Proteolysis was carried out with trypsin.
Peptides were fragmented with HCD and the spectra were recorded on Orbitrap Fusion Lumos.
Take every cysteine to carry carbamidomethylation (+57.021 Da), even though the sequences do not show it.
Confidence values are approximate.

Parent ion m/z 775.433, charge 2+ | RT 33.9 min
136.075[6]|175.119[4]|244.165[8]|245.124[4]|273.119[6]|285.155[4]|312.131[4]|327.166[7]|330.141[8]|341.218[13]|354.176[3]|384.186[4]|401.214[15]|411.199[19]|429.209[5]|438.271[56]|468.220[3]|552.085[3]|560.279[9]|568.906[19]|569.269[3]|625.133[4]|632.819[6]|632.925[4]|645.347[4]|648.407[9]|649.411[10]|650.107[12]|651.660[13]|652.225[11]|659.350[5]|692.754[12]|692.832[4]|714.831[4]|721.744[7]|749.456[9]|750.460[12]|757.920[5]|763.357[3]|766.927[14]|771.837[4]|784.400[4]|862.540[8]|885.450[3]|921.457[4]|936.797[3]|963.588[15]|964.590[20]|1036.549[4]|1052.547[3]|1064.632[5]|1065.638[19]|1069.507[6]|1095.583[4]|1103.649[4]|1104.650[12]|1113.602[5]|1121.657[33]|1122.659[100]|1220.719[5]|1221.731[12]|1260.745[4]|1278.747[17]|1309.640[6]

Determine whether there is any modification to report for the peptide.
No modifications to list.

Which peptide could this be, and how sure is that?
#1 GSGAGVGTTLTPLPPPK - 0.99

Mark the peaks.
{"244.165": "y2 +PK", "341.218": "y3 +P", "438.271": "y4 +P", "648.407": "y6 +PL", "749.456": "y7 +T", "862.540": "y8 +L", "963.588": "y9 +T", "1064.632": "y10 +T", "1121.657": "y11 +G", "1220.719": "y12 +V", "273.119": "b4", "330.141": "b5 +G", "429.209": "b6 +V", "1103.649": "y11-H2O", "312.131": "b5-H2O", "411.199": "b6-H2O", "468.220": "b7-H2O", "569.269": "b8-H2O", "245.124": "a4", "401.214": "a6", "285.155": "internal GAGV"}